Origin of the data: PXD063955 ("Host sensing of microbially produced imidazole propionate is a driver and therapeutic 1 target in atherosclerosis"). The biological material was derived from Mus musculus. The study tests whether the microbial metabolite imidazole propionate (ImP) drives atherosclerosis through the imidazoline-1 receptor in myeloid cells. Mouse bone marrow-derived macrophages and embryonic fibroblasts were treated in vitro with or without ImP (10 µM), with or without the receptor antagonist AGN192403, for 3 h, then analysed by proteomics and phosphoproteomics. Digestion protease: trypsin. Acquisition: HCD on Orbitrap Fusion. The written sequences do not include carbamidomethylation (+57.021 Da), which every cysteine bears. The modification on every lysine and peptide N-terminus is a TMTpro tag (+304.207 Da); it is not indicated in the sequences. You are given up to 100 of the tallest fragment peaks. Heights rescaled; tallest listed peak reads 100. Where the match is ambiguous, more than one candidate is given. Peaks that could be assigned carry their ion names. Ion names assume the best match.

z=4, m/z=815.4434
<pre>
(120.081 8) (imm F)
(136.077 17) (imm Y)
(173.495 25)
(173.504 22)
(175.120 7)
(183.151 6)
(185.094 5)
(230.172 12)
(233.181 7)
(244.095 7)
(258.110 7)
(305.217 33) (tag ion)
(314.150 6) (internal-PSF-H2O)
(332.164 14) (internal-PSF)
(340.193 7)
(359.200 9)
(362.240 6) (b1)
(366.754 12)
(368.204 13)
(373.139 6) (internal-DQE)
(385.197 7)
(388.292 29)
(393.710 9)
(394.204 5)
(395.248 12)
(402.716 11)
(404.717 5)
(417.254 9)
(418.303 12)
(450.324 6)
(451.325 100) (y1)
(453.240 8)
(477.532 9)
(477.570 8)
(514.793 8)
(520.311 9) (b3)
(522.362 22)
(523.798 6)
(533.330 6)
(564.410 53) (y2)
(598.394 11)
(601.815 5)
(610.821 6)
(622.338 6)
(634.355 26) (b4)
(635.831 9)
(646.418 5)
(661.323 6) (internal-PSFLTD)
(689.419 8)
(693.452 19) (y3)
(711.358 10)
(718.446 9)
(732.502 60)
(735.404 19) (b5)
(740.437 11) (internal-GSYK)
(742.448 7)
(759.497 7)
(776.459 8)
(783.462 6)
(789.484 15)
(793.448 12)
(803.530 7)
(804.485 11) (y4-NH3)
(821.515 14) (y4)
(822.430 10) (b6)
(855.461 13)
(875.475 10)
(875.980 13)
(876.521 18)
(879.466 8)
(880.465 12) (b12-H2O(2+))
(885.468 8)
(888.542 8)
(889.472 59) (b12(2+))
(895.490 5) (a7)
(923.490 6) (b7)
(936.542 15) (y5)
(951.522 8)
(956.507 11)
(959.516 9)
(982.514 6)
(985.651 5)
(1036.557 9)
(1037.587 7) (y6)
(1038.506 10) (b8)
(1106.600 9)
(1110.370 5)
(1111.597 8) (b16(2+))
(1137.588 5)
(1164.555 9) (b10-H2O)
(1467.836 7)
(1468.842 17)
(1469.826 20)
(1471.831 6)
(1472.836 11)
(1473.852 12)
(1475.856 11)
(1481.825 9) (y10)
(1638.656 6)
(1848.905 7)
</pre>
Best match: GTGNTSTDGSYKPSFLTDQELK (confidence 0.99)
Mods: only the fixed ones; Chemical formula: C124[13C]21H231N29[15N]6O48; Calculated monoisotopic mass: 3257.7237 Da; Error: +6.4 ppm; Protein match: Aryl hydrocarbon receptor nuclear translocator (Arnt, P53762); Location: 144-165; Measured neutral mass: 3257.744 Da; Order not shown by the fragments: T2-G3, G9-K12, P13-L16